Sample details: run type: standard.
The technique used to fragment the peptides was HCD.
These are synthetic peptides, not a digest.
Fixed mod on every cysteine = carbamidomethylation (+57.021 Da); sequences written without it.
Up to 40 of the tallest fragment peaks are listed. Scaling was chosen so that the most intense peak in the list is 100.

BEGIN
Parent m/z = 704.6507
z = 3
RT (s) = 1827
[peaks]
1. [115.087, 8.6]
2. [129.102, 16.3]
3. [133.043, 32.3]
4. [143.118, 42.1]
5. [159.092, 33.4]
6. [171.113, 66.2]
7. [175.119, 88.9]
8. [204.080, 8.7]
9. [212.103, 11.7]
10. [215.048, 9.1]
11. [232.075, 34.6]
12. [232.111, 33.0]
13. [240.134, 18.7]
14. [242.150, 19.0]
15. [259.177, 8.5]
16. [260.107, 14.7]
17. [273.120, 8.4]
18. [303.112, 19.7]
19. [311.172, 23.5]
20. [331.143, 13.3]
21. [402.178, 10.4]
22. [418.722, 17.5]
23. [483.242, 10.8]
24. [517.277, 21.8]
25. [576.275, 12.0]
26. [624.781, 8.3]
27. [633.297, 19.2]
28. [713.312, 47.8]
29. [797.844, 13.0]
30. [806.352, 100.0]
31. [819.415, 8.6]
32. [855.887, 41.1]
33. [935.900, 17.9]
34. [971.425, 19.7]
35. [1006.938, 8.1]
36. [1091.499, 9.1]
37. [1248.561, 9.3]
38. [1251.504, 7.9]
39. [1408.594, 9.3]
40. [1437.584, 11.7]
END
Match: VAACVWCNGEEYRGAVDR
Posterior probability: 99%
Mods: only the fixed ones | Theoretical neutral mass: 2110.9313 Da | Error: -0.5 ppm | Share of listed intensity explained: 86% | Precursor neutral mass: 2110.930 Da | Stretches of unproven order: G9-E10, Y12-R13, G14-D17
Matched peaks: 133.043: Imm-C(cam) | 143.118: a(2) | 159.092: Imm-W | 171.113: b(2) | 175.119: y(1) | 204.080: internal AC-CO | 232.075: internal AC | 232.111: internal CV-CO | 242.150: b(3) | 260.107: internal CV | 273.120: y(2)-NH3 | 303.112: internal AAC | 331.143: internal ACV | 402.178: b(4) | 418.722: y(7)^2 | 483.242: y(8)^2 | 517.277: y(5) | 576.275: y(10)^2 | 624.781: y(11)-NH3^2 | 633.297: y(11)^2 | 713.312: y(12)^2 | 797.844: y(13)-NH3^2 | 806.352: y(13)^2 | 819.415: y(7)-NH3 | 855.887: y(14)^2 | 935.900: y(15)^2 | 971.425: y(16)^2 | 1006.938: y(17)^2 | 1248.561: y(11)-NH3 | 1408.594: y(12)-NH3